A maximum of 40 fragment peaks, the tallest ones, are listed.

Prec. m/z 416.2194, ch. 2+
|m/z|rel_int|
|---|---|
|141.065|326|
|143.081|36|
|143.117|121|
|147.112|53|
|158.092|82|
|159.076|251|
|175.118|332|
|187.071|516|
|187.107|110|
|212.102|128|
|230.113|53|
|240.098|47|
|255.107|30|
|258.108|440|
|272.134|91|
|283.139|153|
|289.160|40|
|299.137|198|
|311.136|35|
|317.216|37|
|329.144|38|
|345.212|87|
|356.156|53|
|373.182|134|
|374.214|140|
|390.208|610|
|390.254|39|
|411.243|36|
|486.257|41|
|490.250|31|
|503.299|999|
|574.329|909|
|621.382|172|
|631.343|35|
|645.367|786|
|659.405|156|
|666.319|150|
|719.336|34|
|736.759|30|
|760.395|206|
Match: ADAALTNR
Match probability: 99%
Runners-up: none found
Modified residues: none
Monoisotopic mass: 830.4246 Da
Error: -0.5 ppm
Share of listed intensity explained: 59%
Organism: Arabidopsis thaliana
Annotation: {"y5": 574.329, "y6": 645.367, "y3": 390.208, "b2": 187.071, "b3": 258.108, "y1": 175.118, "a2": 159.076, "y7": 760.395, "y3-NH3": 373.182, "y2-NH3": 272.134, "y1-NH3": 158.092, "a3": 230.113, "b3-H2O": 240.098, "y2": 289.160, "b4": 329.144, "internal AA": 143.081, "b4-H2O": 311.136}

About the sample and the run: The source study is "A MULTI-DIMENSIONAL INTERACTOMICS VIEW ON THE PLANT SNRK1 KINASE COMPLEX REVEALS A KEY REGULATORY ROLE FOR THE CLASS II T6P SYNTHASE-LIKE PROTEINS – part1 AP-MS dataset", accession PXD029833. The sample under study is from Arabidopsis thaliana. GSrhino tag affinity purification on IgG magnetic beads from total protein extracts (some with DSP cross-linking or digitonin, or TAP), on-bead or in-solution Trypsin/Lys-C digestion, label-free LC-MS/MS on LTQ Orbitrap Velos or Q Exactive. The sample was digested using trypsin.